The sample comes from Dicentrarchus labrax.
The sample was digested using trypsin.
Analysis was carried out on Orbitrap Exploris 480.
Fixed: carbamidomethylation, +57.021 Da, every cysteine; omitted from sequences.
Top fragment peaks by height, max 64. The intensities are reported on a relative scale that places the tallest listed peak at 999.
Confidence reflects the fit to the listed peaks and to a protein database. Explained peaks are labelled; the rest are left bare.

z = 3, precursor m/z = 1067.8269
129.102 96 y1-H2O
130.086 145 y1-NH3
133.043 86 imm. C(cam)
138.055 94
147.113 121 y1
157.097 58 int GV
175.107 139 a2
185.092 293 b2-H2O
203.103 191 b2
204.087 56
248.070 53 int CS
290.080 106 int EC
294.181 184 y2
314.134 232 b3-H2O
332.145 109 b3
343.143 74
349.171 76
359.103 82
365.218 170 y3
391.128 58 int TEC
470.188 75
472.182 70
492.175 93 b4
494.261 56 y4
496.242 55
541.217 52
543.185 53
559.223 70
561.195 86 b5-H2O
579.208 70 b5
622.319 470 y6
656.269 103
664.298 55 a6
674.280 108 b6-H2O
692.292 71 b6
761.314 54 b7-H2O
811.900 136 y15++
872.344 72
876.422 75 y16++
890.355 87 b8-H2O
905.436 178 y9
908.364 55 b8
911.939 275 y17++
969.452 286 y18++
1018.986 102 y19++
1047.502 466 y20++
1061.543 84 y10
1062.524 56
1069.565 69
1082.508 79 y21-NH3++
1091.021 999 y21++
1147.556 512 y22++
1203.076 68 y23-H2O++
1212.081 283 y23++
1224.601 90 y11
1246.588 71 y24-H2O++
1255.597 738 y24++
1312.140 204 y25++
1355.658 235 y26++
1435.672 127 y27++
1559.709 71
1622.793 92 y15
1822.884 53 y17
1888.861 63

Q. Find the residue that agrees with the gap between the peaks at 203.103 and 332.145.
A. gap=129.042; residue=glutamate (E); residue mass=129.043

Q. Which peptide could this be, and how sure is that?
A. TTECSLSEISGVDAEGNQVYRPADGAEAFK - 99%